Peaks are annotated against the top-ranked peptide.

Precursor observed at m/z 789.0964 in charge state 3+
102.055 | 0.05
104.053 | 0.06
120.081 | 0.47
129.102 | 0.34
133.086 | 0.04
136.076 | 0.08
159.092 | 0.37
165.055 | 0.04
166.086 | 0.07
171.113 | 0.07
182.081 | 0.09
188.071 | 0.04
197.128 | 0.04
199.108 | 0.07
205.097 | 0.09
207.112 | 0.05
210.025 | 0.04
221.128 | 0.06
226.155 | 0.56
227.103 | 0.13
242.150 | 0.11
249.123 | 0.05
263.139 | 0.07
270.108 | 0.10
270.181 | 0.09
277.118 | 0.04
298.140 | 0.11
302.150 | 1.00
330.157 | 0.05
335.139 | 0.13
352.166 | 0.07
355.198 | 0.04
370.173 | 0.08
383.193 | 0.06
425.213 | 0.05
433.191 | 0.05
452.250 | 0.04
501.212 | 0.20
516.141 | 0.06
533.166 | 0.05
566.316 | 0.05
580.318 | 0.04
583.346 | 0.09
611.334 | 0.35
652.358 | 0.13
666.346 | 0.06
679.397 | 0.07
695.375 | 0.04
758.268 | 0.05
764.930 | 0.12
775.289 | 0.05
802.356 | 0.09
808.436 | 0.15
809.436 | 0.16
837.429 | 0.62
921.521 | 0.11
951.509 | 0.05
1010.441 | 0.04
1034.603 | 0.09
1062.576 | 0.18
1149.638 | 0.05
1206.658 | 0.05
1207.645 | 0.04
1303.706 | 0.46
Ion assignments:
y1	166.09
y2	263.14
y5	679.40
y6	808.44
y7	921.52
y8	1034.60
y9	1149.64
y10	1206.66
y11	1303.71
y11 2+	652.36
y13 2+	764.93
b2	330.16
b5	611.33
b7	837.43
b9	1062.58
b10 2+	580.32
b12 2+	666.35
a7	809.44
int PE-CO	199.11
int PK	226.16
int PE	227.10
int PGD	270.11
int EPK	355.20
int PGDL	383.19
int PEPK	452.25
imm E	102.06
imm M	104.05
imm F	120.08
Ranked matches:
1. [+42.0106]-MRAPIPEPKPGDLIEIFRPF (high)
Error: +0.4 ppm
Intensity explained: 53%
Bond coverage: 12 of 19
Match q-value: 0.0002
Source protein: Phospholipase A and acyltransferase 3 (PLAAT3, P53816)
Residues: 1-20
Observed mass: 2364.267 Da
Stretches of unproven order: M1-R2, A3-I5, P6-E7, P8-K9, I16-R18

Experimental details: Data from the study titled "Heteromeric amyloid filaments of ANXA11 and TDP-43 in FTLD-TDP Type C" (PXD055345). The sample was prepared from Homo sapiens. Sample details: material: prefrontal cortex, sarkosyl-insoluble filament extract; clinical group: FTLD-TDP type C; extract: sarkosyl-insoluble, chymotrypsin digest; fraction: 3. Digestion enzyme: chymotrypsin. Peptides were fragmented with HCD and the spectra were recorded on Q Exactive Plus.